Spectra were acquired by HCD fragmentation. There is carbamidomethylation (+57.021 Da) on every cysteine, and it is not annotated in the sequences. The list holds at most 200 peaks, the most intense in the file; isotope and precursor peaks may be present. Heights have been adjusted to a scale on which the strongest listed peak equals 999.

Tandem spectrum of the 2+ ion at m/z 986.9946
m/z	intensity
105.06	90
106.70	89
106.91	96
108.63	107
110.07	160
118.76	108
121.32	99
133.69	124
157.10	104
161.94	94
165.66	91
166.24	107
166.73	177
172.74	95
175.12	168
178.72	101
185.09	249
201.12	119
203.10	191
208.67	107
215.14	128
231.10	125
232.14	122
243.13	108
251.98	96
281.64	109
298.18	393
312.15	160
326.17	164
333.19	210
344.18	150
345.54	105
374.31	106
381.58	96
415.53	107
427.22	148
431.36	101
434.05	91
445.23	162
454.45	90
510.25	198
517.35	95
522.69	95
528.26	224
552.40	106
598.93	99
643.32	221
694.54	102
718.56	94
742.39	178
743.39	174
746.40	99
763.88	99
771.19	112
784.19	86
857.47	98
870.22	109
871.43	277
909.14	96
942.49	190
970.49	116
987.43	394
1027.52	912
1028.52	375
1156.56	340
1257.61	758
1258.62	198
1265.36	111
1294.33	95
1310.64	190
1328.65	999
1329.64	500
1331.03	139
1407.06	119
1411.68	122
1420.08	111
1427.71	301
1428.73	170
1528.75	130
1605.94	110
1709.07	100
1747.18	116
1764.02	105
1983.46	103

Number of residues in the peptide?
18 residues long.

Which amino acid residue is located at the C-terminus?
Residue: arginine (R).

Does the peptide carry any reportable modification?
No.

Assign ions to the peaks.
157.10 = internal GV | 175.12 = y1 | 185.09 = b2-H2O | 201.12 = internal TV | 203.10 = b2 | 215.14 = internal TL | 231.10 = internal ET | 232.14 = y2 | 243.13 = internal LE | 298.18 = b3-H2O | 326.17 = internal TLE-H2O | 333.19 = y3 | 344.18 = internal TLE | 427.22 = b4-H2O | 445.23 = b4 | 528.26 = b5-H2O | 643.32 = y5 | 742.39 = y6 | 871.43 = y7 | 970.49 = y8 | 1027.52 = y9 | 1028.52 = y9+i | 1156.56 = y10 | 1257.61 = y11 | 1258.62 = y11+i | 1310.64 = y12-H2O | 1328.65 = y12 | 1329.64 = y12+i | 1427.71 = y13

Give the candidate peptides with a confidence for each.
TTLETVATEGVEVFYTGR (confidence 99%)

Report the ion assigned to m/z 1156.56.
m/z: 1156.56 | Ion: y10 | Description: the last 10 residues (EGVEVFYTGR), charge 1+

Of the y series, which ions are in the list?
y1, y2, y3, y5, y6, y7, y8, y9, y10, y11, y12 and y13.

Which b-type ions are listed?
b2 and b4.